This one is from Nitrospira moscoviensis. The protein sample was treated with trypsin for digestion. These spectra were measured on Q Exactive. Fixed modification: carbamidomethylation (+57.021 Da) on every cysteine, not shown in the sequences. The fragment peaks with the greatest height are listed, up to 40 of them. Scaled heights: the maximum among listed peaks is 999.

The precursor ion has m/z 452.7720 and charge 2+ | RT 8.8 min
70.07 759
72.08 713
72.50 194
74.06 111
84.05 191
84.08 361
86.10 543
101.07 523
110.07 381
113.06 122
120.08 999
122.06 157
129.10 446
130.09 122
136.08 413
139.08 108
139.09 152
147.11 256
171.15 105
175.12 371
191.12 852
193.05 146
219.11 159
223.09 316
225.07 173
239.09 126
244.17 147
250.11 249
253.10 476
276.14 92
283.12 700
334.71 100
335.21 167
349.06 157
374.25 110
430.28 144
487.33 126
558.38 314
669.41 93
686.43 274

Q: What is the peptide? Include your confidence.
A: AFQALARK
P(correct): 99%

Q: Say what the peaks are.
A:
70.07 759 ?
72.08 713 ?
72.50 194 ?
74.06 111 ?
84.05 191 imm(Q-NH3)
84.08 361 imm(K-NH3)
86.10 543 imm(L/I)
101.07 523 imm(Q)
110.07 381 ?
113.06 122 ?
120.08 999 imm(F)
122.06 157 ?
129.10 446 y1-H2O
130.09 122 y1-NH3
136.08 413 ?
139.08 108 ?
139.09 152 ?
147.11 256 y1
171.15 105 ?
175.12 371 ?
191.12 852 a2
193.05 146 ?
219.11 159 b2
223.09 316 ?
225.07 173 ?
239.09 126 ?
244.17 147 y4(2+)
250.11 249 ?
253.10 476 ?
276.14 92 ?
283.12 700 ?
334.71 100 ?
335.21 167 y6-NH3(2+)
349.06 157 ?
374.25 110 y3
430.28 144 ?
487.33 126 y4
558.38 314 y5
669.41 93 y6-NH3
686.43 274 y6

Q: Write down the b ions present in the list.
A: b2.

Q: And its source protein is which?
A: Outer membrane lipoprotein BamD-like domain-containing protein (NITMOv2_2231, A0A0K2GDF4), residues 41 to 48.

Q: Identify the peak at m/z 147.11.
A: The identity of the m/z 147.11 peak is y1: the last residue (K), charge 1+.